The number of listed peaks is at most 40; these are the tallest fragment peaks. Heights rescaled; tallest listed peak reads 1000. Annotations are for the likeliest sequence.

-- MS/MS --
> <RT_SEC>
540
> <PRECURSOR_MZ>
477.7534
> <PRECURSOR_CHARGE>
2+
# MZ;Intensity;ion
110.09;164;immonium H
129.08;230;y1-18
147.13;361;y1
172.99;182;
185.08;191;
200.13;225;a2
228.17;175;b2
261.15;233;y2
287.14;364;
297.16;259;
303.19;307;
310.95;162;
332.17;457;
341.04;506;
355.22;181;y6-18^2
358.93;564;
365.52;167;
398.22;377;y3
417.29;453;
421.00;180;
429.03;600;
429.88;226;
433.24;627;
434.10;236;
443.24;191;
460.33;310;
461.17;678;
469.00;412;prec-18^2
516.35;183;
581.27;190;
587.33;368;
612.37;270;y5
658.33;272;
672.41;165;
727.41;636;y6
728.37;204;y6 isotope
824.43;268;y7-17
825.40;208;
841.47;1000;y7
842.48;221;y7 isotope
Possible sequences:
1. INDTLHNK - 99%
Monoisotopic mass: 953.4930 Da | Precursor mass error: -0.8 ppm | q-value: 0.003 | Source protein: Copper amine oxidase domain protein (Ccel_1942, B8I3E7) | Protein's organism: Ruminiclostridium cellulolyticum | Measured neutral mass: 953.492 Da | Stretches of unproven order: T4-L5

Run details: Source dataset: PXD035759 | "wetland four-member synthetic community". Conditions of this sample: organism: Ruminiclostridium cellulolyticum + Desulfovibrio vulgaris + Methanospirillum hungatei + Methanosaeta concilii; strain: H10 + Hildenborough + JF-1 + GP6; material: cells (quad-culture cell pellet); medium: modified VM medium with 10 g/L cellulose. Cleaved with trypsin. Instrument: LTQ Orbitrap Elite, HCD. The fragment scans are low resolution (about ±0.5 m/z).